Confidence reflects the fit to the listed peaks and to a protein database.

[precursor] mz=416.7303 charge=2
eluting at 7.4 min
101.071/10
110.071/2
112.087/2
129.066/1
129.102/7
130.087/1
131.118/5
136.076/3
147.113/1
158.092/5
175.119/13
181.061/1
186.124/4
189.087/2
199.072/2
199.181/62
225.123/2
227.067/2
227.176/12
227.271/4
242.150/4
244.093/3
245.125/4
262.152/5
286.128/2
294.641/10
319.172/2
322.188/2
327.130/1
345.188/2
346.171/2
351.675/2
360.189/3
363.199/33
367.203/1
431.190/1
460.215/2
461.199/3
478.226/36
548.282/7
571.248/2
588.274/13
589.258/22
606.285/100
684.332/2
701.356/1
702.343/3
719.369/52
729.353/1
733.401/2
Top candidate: ILQDTSR
Match probability: 99%
Modified residues: none
Elemental formula: C34H61N11O13
Monoisotopic mass: 831.4450 Da
Error: +1.2 ppm
Cleavages seen: 6 of 6
Neutral mass: 831.446 Da
Termini: one end was not made by the enzyme
Order not shown by the fragments: none
Assignments: immonium Q = 101.071; immonium R-NH3 = 112.087; y1-NH3 = 158.092; y1 = 175.119; internal-TS = 189.087; a2 = 199.181; b2 = 227.176; internal-LQ = 242.150; internal-QD = 244.093; y2-NH3 = 245.125; y2 = 262.152; y5-H2O²⁺ = 294.641; y3-H2O = 345.188; y3-NH3 = 346.171; y6-NH3²⁺ = 351.675; y6²⁺ = 360.189; y3 = 363.199; y4-H2O = 460.215; y4-NH3 = 461.199; y4 = 478.226; y5-H2O = 588.274; y5-NH3 = 589.258; y5 = 606.285; y6-H2O = 701.356; y6-NH3 = 702.343; y6 = 719.369

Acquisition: Proteins were cut into peptides with trypsin. Fragmentation = HCD.